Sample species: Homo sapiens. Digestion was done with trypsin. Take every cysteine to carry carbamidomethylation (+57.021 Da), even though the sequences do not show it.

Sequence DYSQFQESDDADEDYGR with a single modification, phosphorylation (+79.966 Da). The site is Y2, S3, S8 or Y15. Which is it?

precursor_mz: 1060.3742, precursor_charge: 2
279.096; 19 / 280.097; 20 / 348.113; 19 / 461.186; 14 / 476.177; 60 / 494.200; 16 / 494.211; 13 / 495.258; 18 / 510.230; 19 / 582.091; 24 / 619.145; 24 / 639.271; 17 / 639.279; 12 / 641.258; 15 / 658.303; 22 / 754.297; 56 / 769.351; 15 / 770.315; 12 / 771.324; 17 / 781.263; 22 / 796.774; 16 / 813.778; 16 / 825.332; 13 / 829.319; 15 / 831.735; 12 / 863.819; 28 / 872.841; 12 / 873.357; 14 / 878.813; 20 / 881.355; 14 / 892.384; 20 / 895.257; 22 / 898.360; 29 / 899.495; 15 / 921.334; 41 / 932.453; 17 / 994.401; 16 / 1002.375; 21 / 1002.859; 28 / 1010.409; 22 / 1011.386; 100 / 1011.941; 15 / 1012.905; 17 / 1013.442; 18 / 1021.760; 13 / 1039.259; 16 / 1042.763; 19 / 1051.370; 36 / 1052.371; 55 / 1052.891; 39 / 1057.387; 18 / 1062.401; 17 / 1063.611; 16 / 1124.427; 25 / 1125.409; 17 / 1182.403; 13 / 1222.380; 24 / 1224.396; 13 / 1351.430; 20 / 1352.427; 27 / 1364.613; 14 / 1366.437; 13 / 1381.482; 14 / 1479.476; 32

The modification is on S8: DYSQFQES[Phospho]DDADEDYGR. With the modification on S8 there is a fit to b7 at 898.360, y10 at 1222.380 and y12 at 1479.476; with it on S3 there is not. ion(s): b7 at 898.360, y15^2 at 921.334 and y12 at 1479.476 | fits: S8 | does not fit: Y2. The evidence from y4 at 510.230, y5 at 639.271 and y6 at 754.297 fits S8 and not Y15.

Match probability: 0.99
What each peak is: precursor-H3PO4^2 (1011.386), b4-H2O (476.177), y6 (754.297), y15^2 (921.334), precursor-H2O^2 (1051.370), y12 (1479.476), b7 (898.360), y16^2 (1002.859), y11 iso1 (1352.427), y10-H3PO4 (1124.427), y10 (1222.380), y11 (1351.430), b2 (279.096), b3-H2O (348.113), y4 (510.230), y5 (639.271), y13^2 (813.778), b5 (641.258), b11 (1366.437), y7 (825.332)